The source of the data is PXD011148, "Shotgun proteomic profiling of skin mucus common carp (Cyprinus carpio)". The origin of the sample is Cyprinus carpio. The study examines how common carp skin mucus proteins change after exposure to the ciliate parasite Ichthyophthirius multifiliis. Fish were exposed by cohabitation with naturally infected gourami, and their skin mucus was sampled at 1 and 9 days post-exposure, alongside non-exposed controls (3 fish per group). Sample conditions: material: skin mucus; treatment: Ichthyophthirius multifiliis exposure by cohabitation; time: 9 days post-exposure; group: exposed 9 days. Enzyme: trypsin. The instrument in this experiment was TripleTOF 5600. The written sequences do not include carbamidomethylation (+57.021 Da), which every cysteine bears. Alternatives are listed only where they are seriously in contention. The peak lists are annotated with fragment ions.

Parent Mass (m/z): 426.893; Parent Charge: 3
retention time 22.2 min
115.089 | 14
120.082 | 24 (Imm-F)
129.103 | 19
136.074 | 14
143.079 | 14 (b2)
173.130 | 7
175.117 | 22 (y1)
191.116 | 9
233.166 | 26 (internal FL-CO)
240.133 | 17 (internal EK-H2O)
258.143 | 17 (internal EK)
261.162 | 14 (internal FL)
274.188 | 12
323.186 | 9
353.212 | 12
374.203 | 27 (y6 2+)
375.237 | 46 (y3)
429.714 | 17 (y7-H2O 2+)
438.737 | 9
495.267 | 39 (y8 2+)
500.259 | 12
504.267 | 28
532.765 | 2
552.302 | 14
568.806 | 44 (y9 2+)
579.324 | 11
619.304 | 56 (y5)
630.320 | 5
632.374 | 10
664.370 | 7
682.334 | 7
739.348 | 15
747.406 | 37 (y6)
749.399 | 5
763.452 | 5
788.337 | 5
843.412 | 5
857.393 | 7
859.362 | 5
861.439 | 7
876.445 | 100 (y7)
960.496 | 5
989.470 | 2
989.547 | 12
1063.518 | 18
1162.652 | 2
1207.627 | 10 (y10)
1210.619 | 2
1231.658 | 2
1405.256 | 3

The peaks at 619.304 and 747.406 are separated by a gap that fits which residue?
Gap: 128.102 | Match: lysine (K) | Residue mass: 128.095

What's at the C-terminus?
It is arginine (R).

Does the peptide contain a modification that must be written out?
Nope.

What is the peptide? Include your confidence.
AAFLEKDESIR (0.99)

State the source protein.
Ubiquitin carboxyl-terminal hydrolase (A0A8C1GR89), residues 131 to 141 (not unique: other genes encoding it, 6).

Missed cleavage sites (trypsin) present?
The count is 1, after K6.

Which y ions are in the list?
y1, y3, y5, y6, y7, y8, y9 and y10.